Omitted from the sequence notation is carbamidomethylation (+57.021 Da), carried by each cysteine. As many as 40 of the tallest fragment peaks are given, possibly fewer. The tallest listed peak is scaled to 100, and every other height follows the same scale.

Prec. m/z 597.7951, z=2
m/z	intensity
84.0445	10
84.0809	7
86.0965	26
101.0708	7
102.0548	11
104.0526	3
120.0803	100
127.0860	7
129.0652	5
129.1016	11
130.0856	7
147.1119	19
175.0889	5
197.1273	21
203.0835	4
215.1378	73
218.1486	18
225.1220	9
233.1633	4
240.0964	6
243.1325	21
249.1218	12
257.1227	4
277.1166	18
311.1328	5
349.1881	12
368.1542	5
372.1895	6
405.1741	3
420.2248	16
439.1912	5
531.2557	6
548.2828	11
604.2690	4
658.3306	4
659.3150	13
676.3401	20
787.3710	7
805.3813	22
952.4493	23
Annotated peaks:
147.1119,y1 +K
218.1486,y2 +A
349.1881,y3 +M
420.2248,y4 +A
548.2828,y5 +Q
676.3401,y6 +Q
805.3813,y7 +E
952.4493,y8 +F
243.1325,b2 +EL
129.1016,y1-18
130.0856,y1-17
531.2557,y5-17
659.3150,y6-17
787.3710,y7-18
225.1220,b2-18
372.1895,b3-18
102.0548,a1
215.1378,a2
175.0889,int AM-28
203.0835,int AM
249.1218,int FE-28
257.1227,int QQ
277.1166,int FE
405.1741,int FEQ
84.0445,immonium E-18
84.0809,immonium K-17
86.0965,immonium L/I
101.0708,immonium Q
104.0526,immonium M
120.0803,immonium F
Best hit: ELFEQQAMAK (prob. 99%)
Elemental formula: C52H83N13O17S | Theoretical neutral mass: 1193.5751 Da | Source protein: Lysine--tRNA ligase (KARS1, A0A671XKX2) | Location: 530-539 | Protein's organism: Sparus aurata | Precursor neutral mass: 1193.576 Da | Order not fixed by the main ion series: E1-L2

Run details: The sample was prepared from Sparus aurata. Recorded for this sample: material: skin mucus; treatment: hypoxia. The digesting enzyme was trypsin. Spectra from Q Exactive.